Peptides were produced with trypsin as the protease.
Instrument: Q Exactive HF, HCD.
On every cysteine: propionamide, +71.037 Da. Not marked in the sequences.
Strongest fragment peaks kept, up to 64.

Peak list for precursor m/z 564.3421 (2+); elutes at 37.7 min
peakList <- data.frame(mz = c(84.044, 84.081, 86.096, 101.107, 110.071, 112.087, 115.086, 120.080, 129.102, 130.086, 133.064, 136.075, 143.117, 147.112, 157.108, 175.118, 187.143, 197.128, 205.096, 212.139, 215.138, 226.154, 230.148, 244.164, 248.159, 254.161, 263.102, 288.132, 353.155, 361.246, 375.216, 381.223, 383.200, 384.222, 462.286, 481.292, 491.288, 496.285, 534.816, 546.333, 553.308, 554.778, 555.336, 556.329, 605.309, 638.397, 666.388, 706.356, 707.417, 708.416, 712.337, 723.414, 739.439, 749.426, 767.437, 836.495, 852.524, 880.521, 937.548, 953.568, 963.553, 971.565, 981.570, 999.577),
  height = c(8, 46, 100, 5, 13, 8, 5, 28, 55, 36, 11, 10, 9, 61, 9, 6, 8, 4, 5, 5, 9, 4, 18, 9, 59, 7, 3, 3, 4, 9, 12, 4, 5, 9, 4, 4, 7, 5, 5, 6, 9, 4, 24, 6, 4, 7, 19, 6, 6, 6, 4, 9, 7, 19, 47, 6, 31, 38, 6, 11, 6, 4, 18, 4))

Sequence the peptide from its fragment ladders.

With m/z 564.3421 and charge 2+, the precursor has a neutral mass of 1126.670 Da.

Starting from water plus a proton (19.018), the y series reads from the C-terminus:
y1 147.112: +128.094 = K
y2 248.159: +101.047 = T
y3 361.246: +113.087 = L/I
y4 462.286: +101.040 = T
y(n) 971.565: +509.279 = a gap, not read here
Gap between the last y ion and the whole peptide (MH+): 156.11 = R

For the b series, read from the N-terminus and start from a proton (1.007):
b2 254.161: +253.154 = maybe P + R; order not shown
b3 383.200: +129.039 = E
b4 496.285: +113.085 = L/I
b5 553.308: +57.023 = G
b6 666.388: +113.080 = L/I
b7 767.437: +101.049 = T
b8 880.521: +113.084 = L/I
b9 981.570: +101.049 = T
Gap from the last b ion to MH+ - H2O: 128.10 = K

Across the two ladders, b 254.161 to the complement of y 971.565: 97.04 = P

The spectrum matches RPELGLTLTK, whose calculated mass is 1126.671 Da. The masses do not tell L from I, so that choice is not read from the ladders.

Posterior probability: 0.99
Matched peaks: Imm-L/I = 86.096 | y1 = 147.112 | y2 = 248.159 | y1-H2O = 129.102 | b7 = 767.437 | Imm-K-NH3 = 84.081 | b8 = 880.521 | y1-NH3 = 130.086 | a8 = 852.524 | prec-H2O++ = 555.336 | b6 = 666.388 | b7-H2O = 749.426 | b9 = 981.570 | y2-H2O = 230.148 | b7-H2O++ = 375.216 | y9-H2O = 953.568 | b5 = 553.308 | b7++ = 384.222 | int LT = 215.138 | y3 = 361.246 | Imm-E-H2O = 84.044 | Imm-R-NH3 = 112.087 | int LT-CO = 187.143 | a7 = 739.439 | b9++ = 491.288 | b2 = 254.161 | a6 = 638.397 | b9-H2O = 963.553 | b3 = 383.200 | Imm-K = 101.107 | b4 = 496.285 | y9 = 971.565 | y4 = 462.286 | int LT-H2O = 197.128